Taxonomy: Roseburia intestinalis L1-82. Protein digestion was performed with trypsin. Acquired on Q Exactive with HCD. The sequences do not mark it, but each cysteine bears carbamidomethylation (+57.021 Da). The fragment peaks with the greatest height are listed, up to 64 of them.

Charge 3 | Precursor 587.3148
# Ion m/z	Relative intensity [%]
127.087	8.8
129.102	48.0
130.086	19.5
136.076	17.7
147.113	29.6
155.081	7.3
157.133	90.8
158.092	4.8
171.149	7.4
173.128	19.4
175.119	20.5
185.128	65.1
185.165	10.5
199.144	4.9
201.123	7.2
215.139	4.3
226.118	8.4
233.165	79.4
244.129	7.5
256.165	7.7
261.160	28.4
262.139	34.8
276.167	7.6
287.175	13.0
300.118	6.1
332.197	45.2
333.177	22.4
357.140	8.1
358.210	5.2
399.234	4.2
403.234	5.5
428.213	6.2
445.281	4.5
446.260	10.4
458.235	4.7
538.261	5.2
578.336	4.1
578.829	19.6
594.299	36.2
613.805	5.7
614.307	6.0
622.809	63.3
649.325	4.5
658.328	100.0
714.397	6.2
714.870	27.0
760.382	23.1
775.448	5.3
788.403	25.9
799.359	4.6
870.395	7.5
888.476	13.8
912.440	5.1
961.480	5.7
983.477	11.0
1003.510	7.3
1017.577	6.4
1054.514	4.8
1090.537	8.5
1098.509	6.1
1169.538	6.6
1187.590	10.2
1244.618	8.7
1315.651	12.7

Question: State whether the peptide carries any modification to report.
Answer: No modification to report.

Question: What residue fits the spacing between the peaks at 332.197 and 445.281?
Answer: The gap is 113.084, which matches leucine or isoleucine (L/I), residue mass 113.084.

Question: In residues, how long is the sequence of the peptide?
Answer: A total of 17 residues.

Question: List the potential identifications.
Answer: ALFIAGPSDKGQELADK, 0.99

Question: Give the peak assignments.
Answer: 127.09 = int(GP-CO) | 129.10 = y1-H2O | 130.09 = y1-NH3 | 147.11 = y1 | 155.08 = int(GP) | 157.13 = a2 | 185.13 = b2 | 226.12 = int(AGP) | 233.17 = int(LF-CO) | 244.13 = y2-H2O | 261.16 = int(LF) | 262.14 = y2 | 300.12 = int(PSD) | 332.20 = b3 | 333.18 = y3 | 357.14 = int(GPSD) | 428.21 = int(PSDK) | 445.28 = b4 | 446.26 = y4 | 594.30 = y11²⁺ | 613.81 = y12-H2O²⁺ | 614.31 = y12-H2O²⁺ 13C | 622.81 = y12²⁺ | 649.33 = b13-NH3²⁺ | 658.33 = y13²⁺ | 714.87 = y14²⁺ | 760.38 = y7 | 788.40 = y15²⁺ | 888.48 = y8 | 1003.51 = y9 | 1090.54 = y10 | 1187.59 = y11 | 1244.62 = y12 | 1315.65 = y13

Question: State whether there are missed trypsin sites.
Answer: Total missed: 1 (after K10).